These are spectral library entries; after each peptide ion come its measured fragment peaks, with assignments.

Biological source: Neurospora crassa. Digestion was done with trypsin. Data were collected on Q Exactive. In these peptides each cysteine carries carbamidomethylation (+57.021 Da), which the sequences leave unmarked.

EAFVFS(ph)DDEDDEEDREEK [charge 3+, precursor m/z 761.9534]
101.072 18
102.056 69 a1
103.055 37
110.072 22
120.081 999 F immonium
129.103 109 y1-H2O
130.087 63 y1-NH3
136.076 18
143.082 15
147.113 80 y1
155.082 68
166.087 18
171.077 13
173.093 165 a2
175.119 39
183.077 77 b2-H2O
185.056 18
191.118 16 int(AF-CO)
201.087 219 b2
208.243 23
213.051 19
216.099 23
217.082 15 int(DE-CO)
219.112 19 int(AF)
219.149 192 int(FV-CO)
231.062 13 int(DD)
234.145 17
240.135 20
242.151 19
245.077 38 int(DE)
247.144 47 int(FV)
258.145 56 y2-H2O
276.157 46 y2
300.083 36
302.149 37
302.694 16
310.177 20
316.168 13
328.077 40
330.146 85 b3-H2O
332.124 15
342.094 15 int(DDE-H2O)
348.156 80 b3
360.105 17 int(DDE)
387.193 16 y3-H2O
401.220 40
402.217 22
429.129 14
429.214 15 b4-H2O
447.152 25
457.122 17
472.215 23
525.225 22 y8++
561.300 69 y4
571.283 25
576.199 18
582.739 13 y9++
638.757 17
647.257 32 y10++
658.324 13 y5-H2O
659.279 15
676.331 42 y5
691.224 17
697.045 16
704.767 35 y11++
713.890 70
736.415 44
788.312 19
796.794 68 y13-H3PO4++
801.789 16
805.413 43
805.938 21
810.794 90
846.810 14
861.335 22
861.823 20
861.979 24
870.330 112 y14-H3PO4++
916.409 18 y7-H2O
919.869 20 y15-H3PO4++
920.365 26 y15-H3PO4++ M+1
934.412 59 y7
1049.440 38 y8
1146.468 17 y9-H2O
1147.440 12 y9-NH3
1164.468 42 y9
1293.512 20 y10
1474.486 13
1620.574 15
Confidence: firm, 99%

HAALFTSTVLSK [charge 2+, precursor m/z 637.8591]
101.072 23
101.108 16 K immonium
102.056 79
110.072 999 H immonium
112.088 17
115.087 82 int(AA-CO)
120.081 308 F immonium
129.102 600 y1-H2O
130.086 156 y1-NH3
136.063 39
136.076 72
136.087 67
138.067 65
141.102 83
143.082 75 int(AA)
143.118 16
147.113 275 y1
147.125 15
164.082 53
166.061 17
169.097 87
169.134 24
171.077 20
171.113 53
173.093 50
173.129 46 int(TV-CO)
175.119 133
181.062 42
181.109 433 a2
183.150 20
185.128 40 int(AL)
187.144 17
192.078 22
197.129 41
199.109 22
199.181 119
201.088 21
201.124 87 int(TV)
209.104 782 b2
213.087 17
215.140 16
216.134 80 y2-H2O
226.156 46
227.178 20
229.119 24
234.145 283 y2
235.121 23
237.136 19
239.115 16
240.135 56
244.093 49
244.137 19
244.166 153
249.123 21 int(FT)
260.198 20
261.161 16 int(LF)
262.130 246 b3-H2O
272.126 24
280.140 153 b3
302.688 55
302.730 24
315.129 21
321.175 19 b6++
346.680 18
347.230 137 y3
365.228 18 a4
371.192 23
393.225 122 b4
397.206 66
406.209 21 b8-H2O++
433.246 40 int(ALFT)
446.299 47 y4
466.272 18
476.272 18
540.295 66 b5
547.346 20 y5
577.229 15
603.312 19
634.381 46 y6
641.339 53 b6
654.355 16
710.368 46 b7-H2O
728.380 22 b7
735.427 44 y7
793.399 63
802.488 21
811.409 96 b8-H2O
812.423 20
829.425 23 b8
882.497 50 y8
910.475 40 b9-H2O
924.434 18
925.449 19
995.456 17
996.463 40
997.479 16
1043.631 20
1066.623 53 y10
1137.656 17 y11
1138.661 18 y11 M+1
Confidence: firm, 99%

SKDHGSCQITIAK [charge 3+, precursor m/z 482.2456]
101.071 85 Q immonium
101.108 36 K immonium
102.056 40
105.067 19
110.072 381 H immonium
112.088 42
113.072 18
115.087 37
116.017 44
116.071 15
120.081 68
129.067 18
129.103 999 y1-H2O
130.087 354 y1-NH3
133.044 104 C(cam) immonium
136.076 69
141.103 37
147.113 404 y1
155.118 18
158.093 15
169.098 16
171.114 55
175.120 109
178.065 33
181.098 46
183.113 15
183.150 61
185.093 18
185.130 16 int(IA)
187.145 172 int(IT-CO)
195.089 44 int(HG)
197.128 65 int(IT-H2O)
199.109 48 b2-NH3
200.139 109 y2-H2O
201.105 15
201.124 83 y2-NH3
215.139 120 int(IT)
218.150 481 y2
218.174 18
225.099 64 int(DH-CO)
226.156 18
234.614 20 b4++
236.067 17
238.120 15
249.128 20
253.094 147 int(DH)
255.147 16
263.126 42 b5++
266.152 15
272.172 21
289.097 60 int(CQ)
289.147 17
294.144 16
297.636 16 b6-H2O++
306.151 16
306.640 44 b6++
310.115 35 int(DHG)
310.214 47
313.154 16 b3-H2O
315.156 60
325.189 34
326.176 19
331.234 110 y3
377.653 17 b7-H2O++
379.140 15
385.870 22
386.165 38
386.658 38 b7++
395.170 151
397.150 22 int(DHGS)
405.184 15
432.283 233 y4
436.691 15
440.261 55
442.176 52 b8-NH3++
444.213 37
450.685 78 b8++
451.256 34
464.759 16
468.220 60 b4
475.712 17
484.713 71
485.222 47
493.230 18
507.234 39 b9++
525.242 39 b5
529.777 37
540.232 15
545.368 71 y5
547.309 61
567.365 17
577.289 16
578.300 40
594.260 16 b6-H2O
612.275 33 b6
656.402 48 y6-NH3
673.429 16 y6
772.310 44 b7
789.345 33
900.363 70 b8
Confidence: firm, 99%